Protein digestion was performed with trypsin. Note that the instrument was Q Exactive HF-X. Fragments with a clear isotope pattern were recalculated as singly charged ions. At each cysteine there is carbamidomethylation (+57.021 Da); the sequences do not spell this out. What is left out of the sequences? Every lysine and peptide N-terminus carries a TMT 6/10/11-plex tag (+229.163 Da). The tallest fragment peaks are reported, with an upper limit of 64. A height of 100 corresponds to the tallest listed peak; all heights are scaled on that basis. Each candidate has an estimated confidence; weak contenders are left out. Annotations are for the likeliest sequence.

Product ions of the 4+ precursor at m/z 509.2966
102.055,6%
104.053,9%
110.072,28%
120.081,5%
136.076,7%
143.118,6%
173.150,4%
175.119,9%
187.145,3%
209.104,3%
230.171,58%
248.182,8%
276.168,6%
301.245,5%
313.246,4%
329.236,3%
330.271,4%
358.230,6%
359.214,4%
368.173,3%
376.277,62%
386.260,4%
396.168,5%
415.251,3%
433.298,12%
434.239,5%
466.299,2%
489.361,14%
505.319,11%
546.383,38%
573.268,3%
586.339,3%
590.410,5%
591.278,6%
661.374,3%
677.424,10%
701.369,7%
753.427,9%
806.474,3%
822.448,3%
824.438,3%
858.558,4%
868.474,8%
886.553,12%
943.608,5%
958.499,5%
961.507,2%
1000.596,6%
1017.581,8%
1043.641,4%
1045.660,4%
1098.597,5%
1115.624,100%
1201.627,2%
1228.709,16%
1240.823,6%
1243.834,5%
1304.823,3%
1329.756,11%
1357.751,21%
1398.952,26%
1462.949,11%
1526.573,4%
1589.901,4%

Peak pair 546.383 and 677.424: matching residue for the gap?
Gap: 131.041 | Match: methionine (M) | Residue mass: 131.040

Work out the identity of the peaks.
y1 376.277, y2 489.361, y3 546.383, y4 677.424, y5 806.474, b1 358.230, b2 415.251, b4 886.553, b5 1000.596, b6 1115.624, b7 1228.709, b8 1357.751, b6-NH3 1098.597, a4 858.558, a8 1329.756, precursor++ 1017.581, imm. E 102.055, imm. M 104.053, tag ion 230.171

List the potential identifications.
QGNKNDLEMGIK [99%]

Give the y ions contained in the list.
y1, y2, y3, y4 and y5.

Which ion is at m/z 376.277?
For m/z 376.277, the assignment is y1: the last residue (K), charge 1+.

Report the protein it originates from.
Target of EGR1 protein 1 (TOE1, Q96GM8), residues 397 to 408.

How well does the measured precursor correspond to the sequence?
The calculated m/z equals 509.2960; accordingly, the error equals +1.2 ppm.